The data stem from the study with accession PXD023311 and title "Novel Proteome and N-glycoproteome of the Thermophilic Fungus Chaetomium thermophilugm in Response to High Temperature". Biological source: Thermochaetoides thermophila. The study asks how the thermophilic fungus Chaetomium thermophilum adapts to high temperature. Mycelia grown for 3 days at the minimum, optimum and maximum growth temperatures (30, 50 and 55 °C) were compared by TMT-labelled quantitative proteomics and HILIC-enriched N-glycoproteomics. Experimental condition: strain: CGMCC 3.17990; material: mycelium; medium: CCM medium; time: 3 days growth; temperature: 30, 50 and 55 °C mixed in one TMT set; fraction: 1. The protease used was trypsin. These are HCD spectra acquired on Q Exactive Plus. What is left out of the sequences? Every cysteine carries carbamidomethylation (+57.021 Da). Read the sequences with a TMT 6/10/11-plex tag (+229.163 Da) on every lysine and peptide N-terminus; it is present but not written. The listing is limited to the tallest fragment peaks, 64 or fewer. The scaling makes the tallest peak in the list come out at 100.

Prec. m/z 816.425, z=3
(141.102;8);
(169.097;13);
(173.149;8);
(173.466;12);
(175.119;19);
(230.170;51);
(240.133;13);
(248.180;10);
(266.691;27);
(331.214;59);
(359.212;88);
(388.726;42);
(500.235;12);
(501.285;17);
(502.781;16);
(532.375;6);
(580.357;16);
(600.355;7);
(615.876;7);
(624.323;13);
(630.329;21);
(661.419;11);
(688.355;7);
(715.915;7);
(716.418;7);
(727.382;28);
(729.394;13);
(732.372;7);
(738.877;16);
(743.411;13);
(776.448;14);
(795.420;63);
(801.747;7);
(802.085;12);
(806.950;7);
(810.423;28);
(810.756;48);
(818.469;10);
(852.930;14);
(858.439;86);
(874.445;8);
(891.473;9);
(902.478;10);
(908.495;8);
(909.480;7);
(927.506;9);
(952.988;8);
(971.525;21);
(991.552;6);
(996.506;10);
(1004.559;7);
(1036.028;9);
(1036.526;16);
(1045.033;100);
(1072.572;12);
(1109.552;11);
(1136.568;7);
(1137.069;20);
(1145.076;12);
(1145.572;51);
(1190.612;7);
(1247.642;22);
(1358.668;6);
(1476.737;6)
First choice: EPSSIDLTQGGELDDEKR (99%)
Calculated mass: 2446.2593 Da; Matched intensity: 74%; Bond coverage: 16 of 17; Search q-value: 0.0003; Organism: Chaetomium thermophilum; Order not fixed by the main ion series: G11-E12
Ion assignments: 175.119 (y1); 532.375 (y2); 266.691 (y2 2+); 661.419 (y3); 331.214 (y3 2+); 776.448 (y4); 388.726 (y4 2+); 891.473 (y5); 1004.559 (y6); 502.781 (y6 2+); 1190.612 (y8); 1247.642 (y9); 624.323 (y9 2+); 688.355 (y10 2+); 1476.737 (y11); 738.877 (y11 2+); 795.420 (y12 2+); 852.930 (y13 2+); 909.480 (y14 2+); 952.988 (y15 2+); 996.506 (y16 2+); 1045.033 (y17 2+); 359.212 (b1); 630.329 (b4); 743.411 (b5); 858.439 (b6); 971.525 (b7); 1072.572 (b8); 1137.069 (b17 2+); 874.445 (y5-NH3); 1358.668 (y10-NH3); 1036.028 (y17-H2O 2+); 1036.526 (y17-NH3 2+); 810.423 (p-H2O 3+); 810.756 (p-NH3 3+); 500.235 (int(PSSID)); 230.170 (tag ion)